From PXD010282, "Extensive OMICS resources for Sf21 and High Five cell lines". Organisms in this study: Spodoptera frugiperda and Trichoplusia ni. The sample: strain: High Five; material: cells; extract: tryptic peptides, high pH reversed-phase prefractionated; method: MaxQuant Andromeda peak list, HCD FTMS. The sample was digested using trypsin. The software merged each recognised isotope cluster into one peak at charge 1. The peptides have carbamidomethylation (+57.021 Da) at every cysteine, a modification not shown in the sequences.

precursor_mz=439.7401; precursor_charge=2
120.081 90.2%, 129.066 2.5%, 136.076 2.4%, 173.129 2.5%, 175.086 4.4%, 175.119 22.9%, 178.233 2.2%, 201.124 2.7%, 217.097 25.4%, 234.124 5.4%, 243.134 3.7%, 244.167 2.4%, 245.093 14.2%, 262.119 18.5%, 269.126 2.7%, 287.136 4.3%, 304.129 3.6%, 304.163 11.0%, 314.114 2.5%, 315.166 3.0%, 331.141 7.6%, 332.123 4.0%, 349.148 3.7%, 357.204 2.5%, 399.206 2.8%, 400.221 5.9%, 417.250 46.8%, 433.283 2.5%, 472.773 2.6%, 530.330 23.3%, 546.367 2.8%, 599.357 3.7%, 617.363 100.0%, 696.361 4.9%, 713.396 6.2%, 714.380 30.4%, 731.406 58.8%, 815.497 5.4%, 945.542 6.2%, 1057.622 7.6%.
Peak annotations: 175.119 y1 | 304.163 y2 | 417.250 y3 | 530.330 y4 | 617.363 y5 | 731.406 y6 | 262.119 b2 | 349.148 b3 | 287.136 y2-NH3 | 400.221 y3-NH3 | 599.357 y5-H2O | 713.396 y6-H2O | 714.380 y6-NH3 | 357.204 y6-H2O²⁺ | 245.093 b2-NH3 | 331.141 b3-H2O | 332.123 b3-NH3 | 234.124 a2 | 173.129 internal SL-CO | 201.124 internal SL | 243.134 internal LE | 315.166 internal NSL | 120.081 imm(F)
Peptide: FNSLLER
Conf.: 0.99
Modifications: none | Chemical formula: C39H63N11O12 | Calculated monoisotopic mass: 877.4658 Da | Precursor mass error: -0.1 ppm | Explained intensity: 85% | Bonds covered: 6 of 6 | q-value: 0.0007 | From protein: 28S ribosomal protein S22, mitochondrial (LOC113491756, A0A7E5V8U9) | Taxon: Trichoplusia ni | Order not fixed by the main ion series: none